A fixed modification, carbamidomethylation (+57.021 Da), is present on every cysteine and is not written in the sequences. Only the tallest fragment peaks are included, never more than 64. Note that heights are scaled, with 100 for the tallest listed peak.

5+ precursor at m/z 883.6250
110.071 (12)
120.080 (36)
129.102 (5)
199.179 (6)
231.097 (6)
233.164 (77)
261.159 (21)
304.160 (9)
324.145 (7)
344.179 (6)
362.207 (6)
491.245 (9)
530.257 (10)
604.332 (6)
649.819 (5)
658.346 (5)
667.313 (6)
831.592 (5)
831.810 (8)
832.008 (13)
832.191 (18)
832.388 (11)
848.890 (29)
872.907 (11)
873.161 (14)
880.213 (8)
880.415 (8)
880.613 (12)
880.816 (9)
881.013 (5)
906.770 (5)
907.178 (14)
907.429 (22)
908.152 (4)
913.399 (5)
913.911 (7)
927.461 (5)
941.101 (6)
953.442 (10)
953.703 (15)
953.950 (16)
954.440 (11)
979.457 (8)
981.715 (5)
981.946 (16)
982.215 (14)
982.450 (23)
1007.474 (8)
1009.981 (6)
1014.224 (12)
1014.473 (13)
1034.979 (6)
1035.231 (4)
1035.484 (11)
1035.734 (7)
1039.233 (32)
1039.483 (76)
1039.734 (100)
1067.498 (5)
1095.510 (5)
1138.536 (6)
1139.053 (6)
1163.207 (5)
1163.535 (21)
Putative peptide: FITEIWHPNVDKNGDVCISILHEPGEDKYGYEKPEER (0.90)
Precursor error: -2.8 ppm
Share of listed intensity explained: 51%
From protein: Ubiquitin-conjugating enzyme E2 G1 (UBE2G1, P62253)
Taxon: Homo sapiens
Measured neutral mass: 4413.089 Da
Peak identities: 233.164 a2, 1039.483 b27 3+, 120.080 F immonium, 848.890 y14 2+, 982.450 y16 2+ isotope, 1163.535 y30 3+ isotope, 261.159 b2, 981.946 y16 2+, 880.613 prec-NH3 5+ 2nd isotope, 110.071 H immonium, 530.257 y4, 304.160 y2, 880.816 prec-NH3 5+ 3rd isotope, 491.245 b4, 880.415 prec-NH3 5+ isotope, 880.213 prec-NH3 5+, 1007.474 y8, 324.145 WH internal, 1138.536 y19 2+, 231.097 TE internal, 344.179 ITE internal, 362.207 b3, 604.332 b5, 1163.207 y30 3+, 927.461 b7, 913.399 y15 2+, 649.819 y10 2+, 831.592 y35 5+, 906.770 b23 3+, 658.346 y5

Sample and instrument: The biological source of the sample is Homo sapiens. Experimental condition: extract: whole proteome; method: triplex SILAC (light/medium/heavy), basic reversed-phase fractionation, Q Exactive; silac mix: light lenalidomide 1 uM, medium lenalidomide 10 uM, heavy DMSO; fraction: 18. Digestion: trypsin. MS2 fragmentation method: HCD.